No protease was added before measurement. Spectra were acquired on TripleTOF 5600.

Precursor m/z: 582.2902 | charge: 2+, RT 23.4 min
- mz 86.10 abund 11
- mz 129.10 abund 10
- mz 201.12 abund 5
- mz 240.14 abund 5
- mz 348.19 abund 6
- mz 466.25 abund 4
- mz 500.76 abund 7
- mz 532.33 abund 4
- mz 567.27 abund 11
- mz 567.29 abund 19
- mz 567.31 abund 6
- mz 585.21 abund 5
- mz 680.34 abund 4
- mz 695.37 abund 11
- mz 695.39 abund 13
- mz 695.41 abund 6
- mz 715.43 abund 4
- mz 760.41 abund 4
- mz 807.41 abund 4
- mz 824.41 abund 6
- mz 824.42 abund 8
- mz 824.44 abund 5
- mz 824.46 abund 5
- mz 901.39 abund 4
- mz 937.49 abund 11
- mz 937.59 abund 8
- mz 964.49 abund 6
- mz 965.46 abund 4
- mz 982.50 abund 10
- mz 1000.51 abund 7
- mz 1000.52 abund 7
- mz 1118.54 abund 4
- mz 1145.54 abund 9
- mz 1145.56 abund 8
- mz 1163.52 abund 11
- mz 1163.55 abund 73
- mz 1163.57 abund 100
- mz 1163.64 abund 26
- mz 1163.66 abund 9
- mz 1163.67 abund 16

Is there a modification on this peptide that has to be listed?
Yes, it has cyclisation to pyroglutamate on the N-terminus.

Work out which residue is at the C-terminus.
Y = tyrosine.

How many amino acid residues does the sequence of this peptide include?
Its length is 9 residues.

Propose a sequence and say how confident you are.
  (pyro)-QDLEKTRQY	0.99

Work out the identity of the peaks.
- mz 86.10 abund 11 [imm(L/I)]
- mz 129.10 abund 10 [unknown]
- mz 201.12 abund 5 [unknown]
- mz 240.14 abund 5 [unknown]
- mz 348.19 abund 6 [y5 2+]
- mz 466.25 abund 4 [y3]
- mz 500.76 abund 7 [unknown]
- mz 532.33 abund 4 [unknown]
- mz 567.27 abund 11 [unknown]
- mz 567.29 abund 19 [y4]
- mz 567.31 abund 6 [unknown]
- mz 585.21 abund 5 [unknown]
- mz 680.34 abund 4 [unknown]
- mz 695.37 abund 11 [unknown]
- mz 695.39 abund 13 [y5]
- mz 695.41 abund 6 [unknown]
- mz 715.43 abund 4 [unknown]
- mz 760.41 abund 4 [unknown]
- mz 807.41 abund 4 [y6-NH3]
- mz 824.41 abund 6 [unknown]
- mz 824.42 abund 8 [y6]
- mz 824.44 abund 5 [unknown]
- mz 824.46 abund 5 [unknown]
- mz 901.39 abund 4 [unknown]
- mz 937.49 abund 11 [unknown]
- mz 937.59 abund 8 [unknown]
- mz 964.49 abund 6 [b8-H2O]
- mz 965.46 abund 4 [b8-NH3]
- mz 982.50 abund 10 [b8]
- mz 1000.51 abund 7 [unknown]
- mz 1000.52 abund 7 [unknown]
- mz 1118.54 abund 4 [unknown]
- mz 1145.54 abund 9 [unknown]
- mz 1145.56 abund 8 [unknown]
- mz 1163.52 abund 11 [unknown]
- mz 1163.55 abund 73 [unknown]
- mz 1163.57 abund 100 [parent]
- mz 1163.64 abund 26 [unknown]
- mz 1163.66 abund 9 [unknown]
- mz 1163.67 abund 16 [unknown]

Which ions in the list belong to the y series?
y3, y4, y5 and y6.

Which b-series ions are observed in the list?
b8.

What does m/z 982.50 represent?
The ion observed at m/z 982.50 is b8. It represents the first 8 residues (QDLEKTRQ), charge 1+.

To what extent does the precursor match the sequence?
m/z calculated: 582.2882. Resulting error: +3.4 ppm.